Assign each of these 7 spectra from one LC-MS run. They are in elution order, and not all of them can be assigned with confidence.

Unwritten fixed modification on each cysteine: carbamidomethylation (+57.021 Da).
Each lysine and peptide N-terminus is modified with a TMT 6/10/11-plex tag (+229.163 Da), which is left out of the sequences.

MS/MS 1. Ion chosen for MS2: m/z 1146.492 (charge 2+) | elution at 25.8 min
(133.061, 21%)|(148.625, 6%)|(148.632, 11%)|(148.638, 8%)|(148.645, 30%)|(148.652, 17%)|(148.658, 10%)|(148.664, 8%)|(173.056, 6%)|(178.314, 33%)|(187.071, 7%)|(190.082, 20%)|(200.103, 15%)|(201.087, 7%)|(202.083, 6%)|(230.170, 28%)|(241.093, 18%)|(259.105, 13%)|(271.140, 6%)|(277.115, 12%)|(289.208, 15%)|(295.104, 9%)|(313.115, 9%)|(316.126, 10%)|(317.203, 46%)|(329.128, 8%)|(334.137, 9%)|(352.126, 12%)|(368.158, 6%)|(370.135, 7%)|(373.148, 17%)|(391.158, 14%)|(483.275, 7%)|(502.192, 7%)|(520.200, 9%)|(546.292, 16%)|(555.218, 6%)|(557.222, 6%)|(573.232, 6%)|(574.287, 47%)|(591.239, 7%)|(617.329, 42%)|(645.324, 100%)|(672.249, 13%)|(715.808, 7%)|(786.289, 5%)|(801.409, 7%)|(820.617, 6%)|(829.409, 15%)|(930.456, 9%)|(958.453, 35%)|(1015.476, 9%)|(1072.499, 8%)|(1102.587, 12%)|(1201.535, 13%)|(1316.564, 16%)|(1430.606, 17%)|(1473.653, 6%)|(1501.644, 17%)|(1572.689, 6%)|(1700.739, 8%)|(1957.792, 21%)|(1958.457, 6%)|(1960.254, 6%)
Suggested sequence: SPCAPSEGGEDGGAAQAEGGSGN as its M+1 isotope - 99%
Intensity explained: 71%; Precursor neutral mass: 2290.969 Da (M+1 peak)
Labelled peaks:
(133.061, 21%) "y1+"|(148.625, 6%) "?"|(148.632, 11%) "?"|(148.638, 8%) "?"|(148.645, 30%) "?"|(148.652, 17%) "?"|(148.658, 10%) "?"|(148.664, 8%) "?"|(173.056, 6%) "y2-NH3+"|(178.314, 33%) "?"|(187.071, 7%) "int EG"|(190.082, 20%) "y2+"|(200.103, 15%) "int AQ"|(201.087, 7%) "int AE"|(202.083, 6%) "int GGS"|(230.170, 28%) "tag ion"|(241.093, 18%) "?"|(259.105, 13%) "y3-H2O+"|(271.140, 6%) "int AAQ"|(277.115, 12%) "y3+"|(289.208, 15%) "a1+"|(295.104, 9%) "?"|(313.115, 9%) "?"|(316.126, 10%) "y4-H2O+"|(317.203, 46%) "b1+"|(329.128, 8%) "int PCA"|(334.137, 9%) "y4+"|(352.126, 12%) "?"|(368.158, 6%) "?"|(370.135, 7%) "?"|(373.148, 17%) "y5-H2O+"|(391.158, 14%) "y5+"|(483.275, 7%) "?"|(502.192, 7%) "y6-H2O+"|(520.200, 9%) "y6+"|(546.292, 16%) "a3+"|(555.218, 6%) "?"|(557.222, 6%) "int PSEGGE"|(573.232, 6%) "y7-H2O+"|(574.287, 47%) "b3+"|(591.239, 7%) "y7+"|(617.329, 42%) "a4+"|(645.324, 100%) "b4+"|(672.249, 13%) "?"|(715.808, 7%) "?"|(786.289, 5%) "?"|(801.409, 7%) "a6+"|(820.617, 6%) "?"|(829.409, 15%) "b6+"|(930.456, 9%) "a7+"|(958.453, 35%) "b7+"|(1015.476, 9%) "b8+"|(1072.499, 8%) "b9+"|(1102.587, 12%) "?"|(1201.535, 13%) "b10+"|(1316.564, 16%) "b11+"|(1430.606, 17%) "b13+"|(1473.653, 6%) "a14+"|(1501.644, 17%) "b14+"|(1572.689, 6%) "b15+"|(1700.739, 8%) "b16+"|(1957.792, 21%) "?"|(1958.457, 6%) "?"|(1960.254, 6%) "?"

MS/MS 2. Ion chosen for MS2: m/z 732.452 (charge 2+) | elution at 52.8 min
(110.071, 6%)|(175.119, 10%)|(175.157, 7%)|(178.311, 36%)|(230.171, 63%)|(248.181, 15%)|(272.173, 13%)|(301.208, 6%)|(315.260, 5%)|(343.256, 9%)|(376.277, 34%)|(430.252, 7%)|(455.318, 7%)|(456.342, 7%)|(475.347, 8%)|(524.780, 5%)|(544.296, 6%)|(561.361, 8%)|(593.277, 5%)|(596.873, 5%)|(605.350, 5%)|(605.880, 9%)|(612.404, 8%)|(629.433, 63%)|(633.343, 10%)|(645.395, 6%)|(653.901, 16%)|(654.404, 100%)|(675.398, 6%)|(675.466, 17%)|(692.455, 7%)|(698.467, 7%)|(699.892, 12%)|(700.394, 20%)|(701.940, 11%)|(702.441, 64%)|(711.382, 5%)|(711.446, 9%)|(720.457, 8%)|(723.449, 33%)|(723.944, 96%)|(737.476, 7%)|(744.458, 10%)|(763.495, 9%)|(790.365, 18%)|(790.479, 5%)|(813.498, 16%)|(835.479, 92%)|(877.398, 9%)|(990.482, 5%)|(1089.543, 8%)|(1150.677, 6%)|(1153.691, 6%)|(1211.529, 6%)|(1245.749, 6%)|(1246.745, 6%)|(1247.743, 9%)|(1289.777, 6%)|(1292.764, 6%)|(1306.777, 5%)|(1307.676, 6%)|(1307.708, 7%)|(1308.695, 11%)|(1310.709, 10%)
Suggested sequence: LLIEDKPR with a sodium ion in place of a proton (+21.982 Da) (unlocalised) - 90%
Protein match: Small ribosomal subunit protein uS3c (rps3, P56798); Precursor neutral mass: 1462.889 Da
Labelled peaks:
(110.071, 6%) "?"|(175.119, 10%) "y1+"|(175.157, 7%) "?"|(178.311, 36%) "?"|(230.171, 63%) "tag ion"|(248.181, 15%) "?"|(272.173, 13%) "y2+"|(301.208, 6%) "?"|(315.260, 5%) "a1+"|(343.256, 9%) "b1+"|(376.277, 34%) "?"|(430.252, 7%) "?"|(455.318, 7%) "int KP"|(456.342, 7%) "b2+"|(475.347, 8%) "?"|(524.780, 5%) "?"|(544.296, 6%) "?"|(561.361, 8%) "?"|(593.277, 5%) "?"|(596.873, 5%) "b6++"|(605.350, 5%) "?"|(605.880, 9%) "?"|(612.404, 8%) "y3-NH3+"|(629.433, 63%) "y3+"|(633.343, 10%) "?"|(645.395, 6%) "b7++"|(653.901, 16%) "?"|(654.404, 100%) "?"|(675.398, 6%) "?"|(675.466, 17%) "?"|(692.455, 7%) "a4+"|(698.467, 7%) "?"|(699.892, 12%) "?"|(700.394, 20%) "?"|(701.940, 11%) "?"|(702.441, 64%) "b4-H2O+"|(711.382, 5%) "?"|(711.446, 9%) "?"|(720.457, 8%) "b4+"|(723.449, 33%) "precursor-H2O++"|(723.944, 96%) "precursor-NH3++"|(737.476, 7%) "?"|(744.458, 10%) "y4+"|(763.495, 9%) "?"|(790.365, 18%) "?"|(790.479, 5%) "?"|(813.498, 16%) "?"|(835.479, 92%) "b5+"|(877.398, 9%) "?"|(990.482, 5%) "?"|(1089.543, 8%) "?"|(1150.677, 6%) "?"|(1153.691, 6%) "?"|(1211.529, 6%) "?"|(1245.749, 6%) "?"|(1246.745, 6%) "?"|(1247.743, 9%) "?"|(1289.777, 6%) "b7+"|(1292.764, 6%) "?"|(1306.777, 5%) "?"|(1307.676, 6%) "?"|(1307.708, 7%) "?"|(1308.695, 11%) "?"|(1310.709, 10%) "?"

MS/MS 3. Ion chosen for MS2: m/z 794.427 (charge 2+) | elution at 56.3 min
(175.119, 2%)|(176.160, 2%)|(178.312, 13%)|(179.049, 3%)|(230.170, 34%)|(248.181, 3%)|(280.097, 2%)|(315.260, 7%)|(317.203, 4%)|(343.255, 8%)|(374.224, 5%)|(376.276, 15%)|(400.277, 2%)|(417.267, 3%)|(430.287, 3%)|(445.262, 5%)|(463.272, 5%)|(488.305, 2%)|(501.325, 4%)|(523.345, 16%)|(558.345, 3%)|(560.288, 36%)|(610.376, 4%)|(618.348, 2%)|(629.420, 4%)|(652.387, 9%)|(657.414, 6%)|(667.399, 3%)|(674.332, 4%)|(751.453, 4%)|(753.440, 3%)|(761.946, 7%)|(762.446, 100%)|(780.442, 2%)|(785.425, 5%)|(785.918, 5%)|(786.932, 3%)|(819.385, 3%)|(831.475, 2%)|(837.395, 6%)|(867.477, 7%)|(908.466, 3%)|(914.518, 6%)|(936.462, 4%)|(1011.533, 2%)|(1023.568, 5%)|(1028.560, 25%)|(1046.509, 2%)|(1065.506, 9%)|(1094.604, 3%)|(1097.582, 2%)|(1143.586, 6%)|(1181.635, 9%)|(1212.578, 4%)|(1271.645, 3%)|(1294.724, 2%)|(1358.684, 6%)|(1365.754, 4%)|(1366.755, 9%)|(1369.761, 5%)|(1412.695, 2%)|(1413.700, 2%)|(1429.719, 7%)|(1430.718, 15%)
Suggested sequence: SGAN(deam)NYVEFK - 99%
Intensity explained: 44%; Precursor neutral mass: 1586.839 Da
Labelled peaks:
(175.119, 2%) "?"|(176.160, 2%) "?"|(178.312, 13%) "?"|(179.049, 3%) "?"|(230.170, 34%) "tag ion"|(248.181, 3%) "?"|(280.097, 2%) "?"|(315.260, 7%) "?"|(317.203, 4%) "b1+"|(343.255, 8%) "?"|(374.224, 5%) "b2+"|(376.276, 15%) "y1+"|(400.277, 2%) "?"|(417.267, 3%) "a3+"|(430.287, 3%) "?"|(445.262, 5%) "b3+"|(463.272, 5%) "?"|(488.305, 2%) "?"|(501.325, 4%) "?"|(523.345, 16%) "y2+"|(558.345, 3%) "?"|(560.288, 36%) "b4+"|(610.376, 4%) "?"|(618.348, 2%) "?"|(629.420, 4%) "?"|(652.387, 9%) "y3+"|(657.414, 6%) "?"|(667.399, 3%) "?"|(674.332, 4%) "b5+"|(751.453, 4%) "y4+"|(753.440, 3%) "?"|(761.946, 7%) "?"|(762.446, 100%) "?"|(780.442, 2%) "?"|(785.425, 5%) "precursor-H2O++"|(785.918, 5%) "precursor-NH3++"|(786.932, 3%) "?"|(819.385, 3%) "b6-H2O+"|(831.475, 2%) "?"|(837.395, 6%) "b6+"|(867.477, 7%) "?"|(908.466, 3%) "a7+"|(914.518, 6%) "y5+"|(936.462, 4%) "b7+"|(1011.533, 2%) "y6-NH3+"|(1023.568, 5%) "?"|(1028.560, 25%) "y6+"|(1046.509, 2%) "?"|(1065.506, 9%) "b8+"|(1094.604, 3%) "?"|(1097.582, 2%) "?"|(1143.586, 6%) "y7+"|(1181.635, 9%) "?"|(1212.578, 4%) "b9+"|(1271.645, 3%) "y9+"|(1294.724, 2%) "?"|(1358.684, 6%) "?"|(1365.754, 4%) "?"|(1366.755, 9%) "?"|(1369.761, 5%) "?"|(1412.695, 2%) "?"|(1413.700, 2%) "?"|(1429.719, 7%) "?"|(1430.718, 15%) "?"

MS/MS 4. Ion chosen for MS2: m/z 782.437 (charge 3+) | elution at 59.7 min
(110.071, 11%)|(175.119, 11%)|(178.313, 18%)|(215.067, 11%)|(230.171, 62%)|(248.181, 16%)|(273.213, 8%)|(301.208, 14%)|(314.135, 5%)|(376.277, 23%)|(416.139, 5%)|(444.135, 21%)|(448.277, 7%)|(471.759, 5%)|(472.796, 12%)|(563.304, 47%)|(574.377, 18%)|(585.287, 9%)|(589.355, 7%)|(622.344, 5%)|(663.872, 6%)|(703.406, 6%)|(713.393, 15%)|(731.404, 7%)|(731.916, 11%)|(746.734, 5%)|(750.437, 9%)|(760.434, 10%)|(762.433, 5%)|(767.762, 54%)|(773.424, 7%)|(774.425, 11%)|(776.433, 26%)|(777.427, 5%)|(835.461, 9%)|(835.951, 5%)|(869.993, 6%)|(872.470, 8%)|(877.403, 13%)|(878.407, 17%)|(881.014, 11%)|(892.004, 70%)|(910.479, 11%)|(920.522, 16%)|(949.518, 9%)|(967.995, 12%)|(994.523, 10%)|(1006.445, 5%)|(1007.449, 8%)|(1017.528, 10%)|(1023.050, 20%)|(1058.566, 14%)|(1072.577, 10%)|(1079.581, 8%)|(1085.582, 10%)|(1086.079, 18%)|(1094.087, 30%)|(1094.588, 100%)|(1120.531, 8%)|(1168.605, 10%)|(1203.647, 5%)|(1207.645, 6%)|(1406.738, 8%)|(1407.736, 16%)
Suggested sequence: AFDLGSKPEGTSTPTK, carrying a sodium ion in place of a proton (+21.982 Da) at an undetermined site - 90%
Precursor neutral mass: 2344.289 Da
Labelled peaks:
(110.071, 11%) "?"|(175.119, 11%) "?"|(178.313, 18%) "?"|(215.067, 11%) "?"|(230.171, 62%) "tag ion"|(248.181, 16%) "?"|(273.213, 8%) "a1+"|(301.208, 14%) "b1+"|(314.135, 5%) "?"|(376.277, 23%) "y1+"|(416.139, 5%) "?"|(444.135, 21%) "?"|(448.277, 7%) "b2+"|(471.759, 5%) "?"|(472.796, 12%) "?"|(563.304, 47%) "b3+"|(574.377, 18%) "y3+"|(585.287, 9%) "?"|(589.355, 7%) "b7++"|(622.344, 5%) "?"|(663.872, 6%) "?"|(703.406, 6%) "?"|(713.393, 15%) "b9++"|(731.404, 7%) "?"|(731.916, 11%) "?"|(746.734, 5%) "?"|(750.437, 9%) "?"|(760.434, 10%) "?"|(762.433, 5%) "?"|(767.762, 54%) "?"|(773.424, 7%) "?"|(774.425, 11%) "?"|(776.433, 26%) "precursor-H2O+++"|(777.427, 5%) "?"|(835.461, 9%) "y12++"|(835.951, 5%) "b12++"|(869.993, 6%) "?"|(872.470, 8%) "?"|(877.403, 13%) "?"|(878.407, 17%) "?"|(881.014, 11%) "?"|(892.004, 70%) "y13++"|(910.479, 11%) "?"|(920.522, 16%) "y7+"|(949.518, 9%) "y14++"|(967.995, 12%) "?"|(994.523, 10%) "?"|(1006.445, 5%) "?"|(1007.449, 8%) "?"|(1017.528, 10%) "?"|(1023.050, 20%) "y15++"|(1058.566, 14%) "?"|(1072.577, 10%) "?"|(1079.581, 8%) "?"|(1085.582, 10%) "?"|(1086.079, 18%) "?"|(1094.087, 30%) "?"|(1094.588, 100%) "?"|(1120.531, 8%) "?"|(1168.605, 10%) "y9+"|(1203.647, 5%) "?"|(1207.645, 6%) "?"|(1406.738, 8%) "?"|(1407.736, 16%) "?"

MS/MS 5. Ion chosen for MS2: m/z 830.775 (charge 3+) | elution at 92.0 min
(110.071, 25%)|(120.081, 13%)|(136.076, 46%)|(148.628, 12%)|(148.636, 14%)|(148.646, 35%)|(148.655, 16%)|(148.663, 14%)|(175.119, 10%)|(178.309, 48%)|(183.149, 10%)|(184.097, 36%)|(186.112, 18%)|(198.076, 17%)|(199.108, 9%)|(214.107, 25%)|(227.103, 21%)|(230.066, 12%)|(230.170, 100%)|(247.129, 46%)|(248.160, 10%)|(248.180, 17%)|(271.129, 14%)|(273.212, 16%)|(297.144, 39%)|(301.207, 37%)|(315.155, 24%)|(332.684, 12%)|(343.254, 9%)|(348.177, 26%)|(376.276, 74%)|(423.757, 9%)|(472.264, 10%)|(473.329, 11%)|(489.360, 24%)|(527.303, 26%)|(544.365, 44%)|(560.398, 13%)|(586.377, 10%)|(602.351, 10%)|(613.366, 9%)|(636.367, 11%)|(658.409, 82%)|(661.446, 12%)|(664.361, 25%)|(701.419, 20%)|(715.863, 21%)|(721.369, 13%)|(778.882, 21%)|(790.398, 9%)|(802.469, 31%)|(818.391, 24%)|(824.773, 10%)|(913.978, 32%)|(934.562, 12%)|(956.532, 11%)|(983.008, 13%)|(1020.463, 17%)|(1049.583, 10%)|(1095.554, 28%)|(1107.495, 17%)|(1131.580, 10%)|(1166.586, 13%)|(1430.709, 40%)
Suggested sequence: APEHPISVPFDDSWTALK, carrying a sodium ion in place of a proton (+21.982 Da) at an undetermined site - 90%
Precursor neutral mass: 2489.303 Da
Labelled peaks:
(110.071, 25%) "Imm-H"|(120.081, 13%) "Imm-F"|(136.076, 46%) "?"|(148.628, 12%) "?"|(148.636, 14%) "?"|(148.646, 35%) "?"|(148.655, 16%) "?"|(148.663, 14%) "?"|(175.119, 10%) "?"|(178.309, 48%) "?"|(183.149, 10%) "?"|(184.097, 36%) "?"|(186.112, 18%) "?"|(198.076, 17%) "?"|(199.108, 9%) "?"|(214.107, 25%) "?"|(227.103, 21%) "?"|(230.066, 12%) "?"|(230.170, 100%) "tag ion"|(247.129, 46%) "?"|(248.160, 10%) "?"|(248.180, 17%) "?"|(271.129, 14%) "?"|(273.212, 16%) "a1+"|(297.144, 39%) "?"|(301.207, 37%) "b1+"|(315.155, 24%) "?"|(332.684, 12%) "b4++"|(343.254, 9%) "?"|(348.177, 26%) "?"|(376.276, 74%) "y1+"|(423.757, 9%) "?"|(472.264, 10%) "b7-H2O++"|(473.329, 11%) "?"|(489.360, 24%) "y2+"|(527.303, 26%) "b3+"|(544.365, 44%) "?"|(560.398, 13%) "y3+"|(586.377, 10%) "?"|(602.351, 10%) "?"|(613.366, 9%) "?"|(636.367, 11%) "a4+"|(658.409, 82%) "?"|(661.446, 12%) "y4+"|(664.361, 25%) "b4+"|(701.419, 20%) "?"|(715.863, 21%) "y10++"|(721.369, 13%) "b11++"|(778.882, 21%) "b12++"|(790.398, 9%) "?"|(802.469, 31%) "?"|(818.391, 24%) "?"|(824.773, 10%) "precursor-H2O+++"|(913.978, 32%) "y14++"|(934.562, 12%) "y6+"|(956.532, 11%) "?"|(983.008, 13%) "?"|(1020.463, 17%) "?"|(1049.583, 10%) "y7+"|(1095.554, 28%) "y17++"|(1107.495, 17%) "?"|(1131.580, 10%) "?"|(1166.586, 13%) "?"|(1430.709, 40%) "y10+"

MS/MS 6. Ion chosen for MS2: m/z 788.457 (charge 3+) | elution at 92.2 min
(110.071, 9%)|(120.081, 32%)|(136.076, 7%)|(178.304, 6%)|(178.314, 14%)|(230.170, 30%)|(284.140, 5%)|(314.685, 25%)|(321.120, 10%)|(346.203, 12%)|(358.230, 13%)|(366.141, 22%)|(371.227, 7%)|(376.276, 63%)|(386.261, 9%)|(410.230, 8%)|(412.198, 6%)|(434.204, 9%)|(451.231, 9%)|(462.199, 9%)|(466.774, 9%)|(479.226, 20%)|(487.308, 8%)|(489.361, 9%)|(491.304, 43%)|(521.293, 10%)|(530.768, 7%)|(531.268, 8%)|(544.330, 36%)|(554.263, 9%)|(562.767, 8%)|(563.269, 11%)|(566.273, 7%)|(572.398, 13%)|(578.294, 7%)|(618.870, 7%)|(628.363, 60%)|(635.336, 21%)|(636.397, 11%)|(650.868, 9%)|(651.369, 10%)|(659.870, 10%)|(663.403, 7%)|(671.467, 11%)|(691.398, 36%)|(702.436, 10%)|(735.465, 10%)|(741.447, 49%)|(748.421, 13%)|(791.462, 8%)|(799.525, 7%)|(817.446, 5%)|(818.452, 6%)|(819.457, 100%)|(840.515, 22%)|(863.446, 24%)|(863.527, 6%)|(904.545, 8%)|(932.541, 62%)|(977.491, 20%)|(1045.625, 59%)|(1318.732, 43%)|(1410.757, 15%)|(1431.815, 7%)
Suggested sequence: GVTGFQILPN(-nh3)GNIVLHDK - 35%; alternatively GVTGFQILPNGN(-nh3)IVLHDK - 35%
The fragments leave the site open.
Precursor neutral mass: 2362.349 Da
Labelled peaks, taking the likeliest candidate:
(110.071, 9%) "Imm-H"|(120.081, 32%) "Imm-F"|(136.076, 7%) "?"|(178.304, 6%) "?"|(178.314, 14%) "?"|(230.170, 30%) "tag ion"|(284.140, 5%) "?"|(314.685, 25%) "y3++"|(321.120, 10%) "?"|(346.203, 12%) "?"|(358.230, 13%) "?"|(366.141, 22%) "int PN(-nh3)GN"|(371.227, 7%) "y4++"|(376.276, 63%) "y1+"|(386.261, 9%) "b2+"|(410.230, 8%) "?"|(412.198, 6%) "?"|(434.204, 9%) "int TGFQ"|(451.231, 9%) "?"|(462.199, 9%) "?"|(466.774, 9%) "?"|(479.226, 20%) "int PN(-nh3)GNI"|(487.308, 8%) "b3+"|(489.361, 9%) "?"|(491.304, 43%) "y2+"|(521.293, 10%) "?"|(530.768, 7%) "?"|(531.268, 8%) "?"|(544.330, 36%) "b4+"|(554.263, 9%) "?"|(562.767, 8%) "?"|(563.269, 11%) "?"|(566.273, 7%) "?"|(572.398, 13%) "?"|(578.294, 7%) "int PN(-nh3)GNIV"|(618.870, 7%) "?"|(628.363, 60%) "y3+"|(635.336, 21%) "?"|(636.397, 11%) "?"|(650.868, 9%) "y10-H2O++"|(651.369, 10%) "y10-H2O++ isotope"|(659.870, 10%) "y10++"|(663.403, 7%) "a5+"|(671.467, 11%) "?"|(691.398, 36%) "b5+"|(702.436, 10%) "?"|(735.465, 10%) "?"|(741.447, 49%) "y4+"|(748.421, 13%) "?"|(791.462, 8%) "a6+"|(799.525, 7%) "?"|(817.446, 5%) "?"|(818.452, 6%) "?"|(819.457, 100%) "b6+"|(840.515, 22%) "y5+"|(863.446, 24%) "?"|(863.527, 6%) "?"|(904.545, 8%) "a7+"|(932.541, 62%) "b7+"|(977.491, 20%) "?"|(1045.625, 59%) "b8+"|(1318.732, 43%) "y10+"|(1410.757, 15%) "b12+"|(1431.815, 7%) "y11+"

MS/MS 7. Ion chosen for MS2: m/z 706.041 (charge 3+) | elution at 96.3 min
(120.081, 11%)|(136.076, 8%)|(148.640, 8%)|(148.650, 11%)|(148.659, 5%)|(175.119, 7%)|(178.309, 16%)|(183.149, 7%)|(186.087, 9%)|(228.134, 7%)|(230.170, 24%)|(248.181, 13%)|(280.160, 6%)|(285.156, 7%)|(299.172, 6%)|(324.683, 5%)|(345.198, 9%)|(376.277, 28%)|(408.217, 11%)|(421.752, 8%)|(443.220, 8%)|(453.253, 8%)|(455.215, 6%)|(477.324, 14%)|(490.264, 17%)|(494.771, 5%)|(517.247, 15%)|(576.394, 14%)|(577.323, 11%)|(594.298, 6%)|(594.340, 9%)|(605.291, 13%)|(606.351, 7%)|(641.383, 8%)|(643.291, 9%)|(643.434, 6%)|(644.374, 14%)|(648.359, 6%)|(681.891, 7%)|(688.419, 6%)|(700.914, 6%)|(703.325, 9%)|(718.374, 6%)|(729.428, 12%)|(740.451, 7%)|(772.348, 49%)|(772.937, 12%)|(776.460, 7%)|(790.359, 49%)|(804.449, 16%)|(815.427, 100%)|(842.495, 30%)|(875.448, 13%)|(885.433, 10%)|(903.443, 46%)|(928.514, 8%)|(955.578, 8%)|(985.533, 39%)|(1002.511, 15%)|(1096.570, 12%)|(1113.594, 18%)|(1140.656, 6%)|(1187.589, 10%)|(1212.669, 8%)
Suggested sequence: N(deam)GDWSIVQGLPIDEVSR as its M+1 isotope - 90%
Intensity explained: 59%; Precursor neutral mass: 2115.101 Da (M+1 peak)
Labelled peaks:
(120.081, 11%) "?"|(136.076, 8%) "?"|(148.640, 8%) "?"|(148.650, 11%) "?"|(148.659, 5%) "?"|(175.119, 7%) "y1+"|(178.309, 16%) "?"|(183.149, 7%) "?"|(186.087, 9%) "int QG"|(228.134, 7%) "int VQ"|(230.170, 24%) "tag ion"|(248.181, 13%) "?"|(280.160, 6%) "?"|(285.156, 7%) "int VQG"|(299.172, 6%) "int QGL"|(324.683, 5%) "?"|(345.198, 9%) "b1+"|(376.277, 28%) "?"|(408.217, 11%) "y7++"|(421.752, 8%) "?"|(443.220, 8%) "?"|(453.253, 8%) "?"|(455.215, 6%) "int PIDE"|(477.324, 14%) "?"|(490.264, 17%) "y4+"|(494.771, 5%) "?"|(517.247, 15%) "b3+"|(576.394, 14%) "?"|(577.323, 11%) "?"|(594.298, 6%) "?"|(594.340, 9%) "?"|(605.291, 13%) "y5+"|(606.351, 7%) "?"|(641.383, 8%) "?"|(643.291, 9%) "?"|(643.434, 6%) "?"|(644.374, 14%) "?"|(648.359, 6%) "?"|(681.891, 7%) "?"|(688.419, 6%) "?"|(700.914, 6%) "?"|(703.325, 9%) "b4+"|(718.374, 6%) "y6+"|(729.428, 12%) "?"|(740.451, 7%) "?"|(772.348, 49%) "b5-H2O+"|(772.937, 12%) "?"|(776.460, 7%) "?"|(790.359, 49%) "b5+"|(804.449, 16%) "?"|(815.427, 100%) "y7+"|(842.495, 30%) "?"|(875.448, 13%) "a6+"|(885.433, 10%) "b6-H2O+"|(903.443, 46%) "b6+"|(928.514, 8%) "y8+"|(955.578, 8%) "?"|(985.533, 39%) "y9+"|(1002.511, 15%) "b7+"|(1096.570, 12%) "y10-NH3+"|(1113.594, 18%) "y10+"|(1140.656, 6%) "?"|(1187.589, 10%) "b9+"|(1212.669, 8%) "y11+"

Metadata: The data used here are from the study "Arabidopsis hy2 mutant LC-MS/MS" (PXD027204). The sample originates from Arabidopsis thaliana. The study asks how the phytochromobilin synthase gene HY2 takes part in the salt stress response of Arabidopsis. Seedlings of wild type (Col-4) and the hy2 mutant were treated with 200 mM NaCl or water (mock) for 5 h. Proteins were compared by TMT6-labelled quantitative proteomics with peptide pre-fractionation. Recorded for this sample: strain: Col-4; material: seedlings; genotype: wild type; medium: half-strength Murashige and Skoog, 1% sucrose, agar; fraction: 5. The protease used was trypsin. Acquired on Orbitrap Fusion Lumos with HCD.